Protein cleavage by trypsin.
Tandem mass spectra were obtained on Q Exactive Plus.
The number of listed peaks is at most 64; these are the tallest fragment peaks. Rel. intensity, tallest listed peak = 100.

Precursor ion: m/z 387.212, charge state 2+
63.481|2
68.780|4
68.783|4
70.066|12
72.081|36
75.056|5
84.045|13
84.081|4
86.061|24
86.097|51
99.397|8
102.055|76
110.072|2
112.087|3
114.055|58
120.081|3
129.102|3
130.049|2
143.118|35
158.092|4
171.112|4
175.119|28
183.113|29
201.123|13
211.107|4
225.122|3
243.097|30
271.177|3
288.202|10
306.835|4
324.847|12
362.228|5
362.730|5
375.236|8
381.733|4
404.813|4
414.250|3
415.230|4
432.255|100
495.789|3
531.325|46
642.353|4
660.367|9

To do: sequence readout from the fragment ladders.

Precursor (2+) at m/z 387.212: neutral mass 772.409 Da.

y ions read from the C-terminal end; the starting point is water plus a proton (19.018):
y1 175.119: +156.101 = R
y2 288.202: +113.083 = L/I
y3 375.236: +87.034 = S
y4 432.255: +57.019 = G
y5 531.325: +99.070 = V
y6 660.367: +129.042 = E
Last y -> MH+ (whole peptide): 113.05 = A with the terminal +42.01

For the b series, read from the N-terminus and start from a proton (1.007):
b1 114.055: +113.048 = A with the terminal +42.01
b2 243.097: +129.042 = E

The peptide in the match is (ac)-AEVGSLR, at 772.408 Da by calculation. The steps do not tell L from I, so the letters chosen there are not shown by the ladders.

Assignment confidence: near certain
Assigned peaks: 432.255: y4 | 102.055: immonium E | 114.055: b1 | 86.097: immonium L/I | 531.325: y5 | 72.081: immonium V | 243.097: b2 | 183.113: int SL-H2O | 175.119: y1 | 86.061: a1 | 84.045: immonium E-H2O | 201.123: int SL | 288.202: y2 | 660.367: y6 | 375.236: y3 | 158.092: y1-NH3 | 642.353: y6-H2O | 415.230: y4-NH3 | 112.087: immonium R-NH3 | 414.250: y4-H2O | 271.177: y2-NH3